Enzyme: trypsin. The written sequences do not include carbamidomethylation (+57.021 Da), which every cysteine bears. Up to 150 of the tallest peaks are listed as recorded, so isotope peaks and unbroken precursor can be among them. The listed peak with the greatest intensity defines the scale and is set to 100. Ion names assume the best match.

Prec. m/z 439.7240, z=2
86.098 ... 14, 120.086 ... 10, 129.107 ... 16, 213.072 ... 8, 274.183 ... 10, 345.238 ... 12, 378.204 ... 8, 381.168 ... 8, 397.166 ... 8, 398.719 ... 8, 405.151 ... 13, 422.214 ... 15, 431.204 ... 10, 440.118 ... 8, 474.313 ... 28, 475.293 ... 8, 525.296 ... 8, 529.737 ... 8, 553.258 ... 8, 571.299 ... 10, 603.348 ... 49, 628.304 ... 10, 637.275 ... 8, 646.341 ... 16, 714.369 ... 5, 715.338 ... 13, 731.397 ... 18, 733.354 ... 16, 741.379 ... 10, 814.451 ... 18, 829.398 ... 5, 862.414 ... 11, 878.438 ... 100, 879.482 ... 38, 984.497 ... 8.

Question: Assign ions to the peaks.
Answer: y2 = 274.183; y5 = 603.348; y6 = 731.397; b3 = 405.151; y6-NH3 = 714.369; precursor-NH3++ = 431.204; precursor = 878.438; imm L/I = 86.098

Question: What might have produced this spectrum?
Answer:
1) M[Oxidation]QESIVR [very high]

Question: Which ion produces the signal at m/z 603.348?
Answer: Assignment for m/z 603.348: y5, i.e. the last 5 residues (ESIVR), charge 1+.

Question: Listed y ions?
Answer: y2, y5 and y6.

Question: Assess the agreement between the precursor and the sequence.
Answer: Taking 439.7237 as the calculated m/z, the error equals +0.8 ppm.